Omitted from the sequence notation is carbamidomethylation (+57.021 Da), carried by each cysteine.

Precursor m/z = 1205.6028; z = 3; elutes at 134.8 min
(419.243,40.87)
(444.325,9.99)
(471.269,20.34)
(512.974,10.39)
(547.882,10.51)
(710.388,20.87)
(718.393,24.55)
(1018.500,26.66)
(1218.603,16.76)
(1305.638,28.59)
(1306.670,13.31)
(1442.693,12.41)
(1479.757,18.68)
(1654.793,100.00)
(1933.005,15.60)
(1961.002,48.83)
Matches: {"TGVGRPAAPTLNEYSLFSVPDHSSLGQDAIDMLR": "probable"}
Modified residues: none | Theoretical neutral mass: 3613.7835 Da | Precursor mass error: +0.9 ppm | Protein: Large ribosomal subunit protein mL43 (LtaPh_3120200, A0A640KQ43) | Location: 207-240 | Protein's organism: Leishmania tarentolae | Precursor neutral mass: 3613.787 Da
Peak identities: y3 (419.24), y6 (718.39), y9 (1018.50), y11 (1218.60), y12 (1305.64), y13 (1442.69), y15 (1654.79), b5 (471.27), b8 (710.39), b19 (1961.00), a19 (1933.01)

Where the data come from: Species in the dataset: Leishmania tarentolae and Trypanosoma cruzi cruzi. Cleaved with trypsin. Mass spectrometer: Q Exactive.